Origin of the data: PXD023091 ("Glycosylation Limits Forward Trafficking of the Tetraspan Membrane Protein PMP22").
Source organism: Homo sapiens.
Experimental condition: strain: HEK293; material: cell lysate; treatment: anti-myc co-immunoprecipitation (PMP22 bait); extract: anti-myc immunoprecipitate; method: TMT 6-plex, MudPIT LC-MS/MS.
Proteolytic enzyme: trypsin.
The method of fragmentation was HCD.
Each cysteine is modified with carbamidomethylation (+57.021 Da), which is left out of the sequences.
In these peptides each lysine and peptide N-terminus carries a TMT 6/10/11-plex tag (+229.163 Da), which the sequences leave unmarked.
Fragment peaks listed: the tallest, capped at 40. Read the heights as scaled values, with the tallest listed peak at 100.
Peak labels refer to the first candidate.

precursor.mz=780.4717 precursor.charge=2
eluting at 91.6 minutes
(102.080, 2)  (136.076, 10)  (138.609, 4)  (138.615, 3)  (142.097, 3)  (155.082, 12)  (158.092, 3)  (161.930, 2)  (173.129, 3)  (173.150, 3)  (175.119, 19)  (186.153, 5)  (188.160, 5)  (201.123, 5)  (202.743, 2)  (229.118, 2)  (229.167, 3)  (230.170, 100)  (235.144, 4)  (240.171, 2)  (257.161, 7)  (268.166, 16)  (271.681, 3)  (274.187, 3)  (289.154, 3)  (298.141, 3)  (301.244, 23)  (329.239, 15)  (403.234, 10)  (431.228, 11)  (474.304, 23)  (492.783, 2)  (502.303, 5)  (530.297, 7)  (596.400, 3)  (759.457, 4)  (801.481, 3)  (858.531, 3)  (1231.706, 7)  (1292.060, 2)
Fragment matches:
175.119,y_1+ +R
274.187,y_2+ +V
474.304,y_4+ +SI
801.481,y_7+ +VID
1231.706,y_11+
329.239,b_1+ +V
596.400,b_4+ +PGL
759.457,b_5+ +Y
858.531,b_6+ +V
158.092,y_1-NH3+
257.161,y_2-NH3+
301.244,a_1+
268.166,PGL internal
431.228,PGLY internal
530.297,PGLYV internal
136.076,Imm-Y
230.170,intact tag
Candidate sequences:
#1 VPGLYVIDSIVR, probability 0.99
Elemental formula: C70[13C]4H123N16[15N]O19
Theoretical neutral mass: 1558.9286 Da
Backbone bonds with an ion: 7 of 11
Residues whose order the peaks leave open: P2-L4, I7-D8, S9-I10